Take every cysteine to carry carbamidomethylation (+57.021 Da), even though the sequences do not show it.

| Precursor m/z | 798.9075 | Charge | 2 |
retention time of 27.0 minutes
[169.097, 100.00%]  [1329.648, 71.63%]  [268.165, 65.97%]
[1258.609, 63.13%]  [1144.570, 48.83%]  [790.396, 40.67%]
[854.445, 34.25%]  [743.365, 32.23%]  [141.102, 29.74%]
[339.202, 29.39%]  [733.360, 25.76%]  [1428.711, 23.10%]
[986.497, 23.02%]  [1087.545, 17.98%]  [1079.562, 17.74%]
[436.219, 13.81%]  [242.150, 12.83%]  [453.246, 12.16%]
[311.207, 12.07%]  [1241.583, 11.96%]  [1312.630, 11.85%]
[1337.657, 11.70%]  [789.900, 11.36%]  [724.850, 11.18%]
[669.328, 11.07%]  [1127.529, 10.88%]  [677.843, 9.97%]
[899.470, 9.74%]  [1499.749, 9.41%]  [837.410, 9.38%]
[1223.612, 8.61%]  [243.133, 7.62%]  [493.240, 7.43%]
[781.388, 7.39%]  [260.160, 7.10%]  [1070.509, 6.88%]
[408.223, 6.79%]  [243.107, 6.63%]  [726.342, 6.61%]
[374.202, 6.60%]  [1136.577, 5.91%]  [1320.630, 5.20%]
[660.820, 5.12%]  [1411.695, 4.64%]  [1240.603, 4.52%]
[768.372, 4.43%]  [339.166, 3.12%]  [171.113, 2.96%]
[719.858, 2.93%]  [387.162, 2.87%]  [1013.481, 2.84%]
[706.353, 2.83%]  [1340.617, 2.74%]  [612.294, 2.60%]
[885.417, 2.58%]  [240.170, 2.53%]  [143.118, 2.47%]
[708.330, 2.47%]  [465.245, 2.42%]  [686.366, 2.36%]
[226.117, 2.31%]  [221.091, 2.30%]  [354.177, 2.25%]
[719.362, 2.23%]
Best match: PAVANGTSRPQGSNQL
Confidence: firm, 99%
Molecular formula: C65H109N23O24 | Theoretical neutral mass: 1595.8016 Da | Intensity explained: 94% | Bonds covered: 14 of 15 | Taxon: Homo sapiens | Neutral mass: 1595.800 Da
Assigned peaks:
[169.097, 100.00%][b2+]  [1329.648, 71.63%][y13+]  [268.165, 65.97%][b3+]
[1258.609, 63.13%][y12+]  [1144.570, 48.83%][y11+]  [790.396, 40.67%][precursor-NH3++]
[854.445, 34.25%][b9+]  [743.365, 32.23%][y7+]  [141.102, 29.74%][a2+]
[339.202, 29.39%][b4+]  [733.360, 25.76%][b15++]  [1428.711, 23.10%][y14+]
[986.497, 23.02%][y9+]  [1087.545, 17.98%][y10+]  [1079.562, 17.74%][b11+]
[436.219, 13.81%][b5-NH3+]  [242.150, 12.83%][y2-H2O+]  [453.246, 12.16%][b5+]
[311.207, 12.07%][a4+]  [1241.583, 11.96%][y12-NH3+]  [1312.630, 11.85%][y13-NH3+]
[1337.657, 11.70%][b14+]  [789.900, 11.36%][precursor-H2O++]  [724.850, 11.18%][b15-NH3++]
[669.328, 11.07%][b14++]  [1127.529, 10.88%][y11-NH3+]  [677.843, 9.97%][?]
[899.470, 9.74%][y8+]  [1499.749, 9.41%][y15+]  [837.410, 9.38%][b9-NH3+]
[1223.612, 8.61%][b13+]  [243.133, 7.62%][y2-NH3+]  [493.240, 7.43%][b6-NH3+]
[781.388, 7.39%][?]  [260.160, 7.10%][y2+]  [1070.509, 6.88%][y10-NH3+]
[408.223, 6.79%][?]  [243.107, 6.63%][NQ internal]  [726.342, 6.61%][y7-NH3+]
[374.202, 6.60%][y3+]  [1136.577, 5.91%][b12+]  [1320.630, 5.20%][b14-NH3+]
[660.820, 5.12%][b14-NH3++]  [1411.695, 4.64%][y14-NH3+]  [1240.603, 4.52%][y12-H2O+]
[768.372, 4.43%][?]  [339.166, 3.12%][?]  [171.113, 2.96%][AV internal]
[719.858, 2.93%][?]  [387.162, 2.87%][QGSN internal]  [1013.481, 2.84%][?]
[706.353, 2.83%][y14-NH3++]  [1340.617, 2.74%][?]  [612.294, 2.60%][?]
[885.417, 2.58%][?]  [240.170, 2.53%][a3+]  [143.118, 2.47%][AV-CO internal]
[708.330, 2.47%][?]  [465.245, 2.42%][?]  [686.366, 2.36%][?]
[226.117, 2.31%][PQ internal]  [221.091, 2.30%][?]  [354.177, 2.25%][?]
[719.362, 2.23%][?]

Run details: Derived from Homo sapiens. Fragmentation = HCD.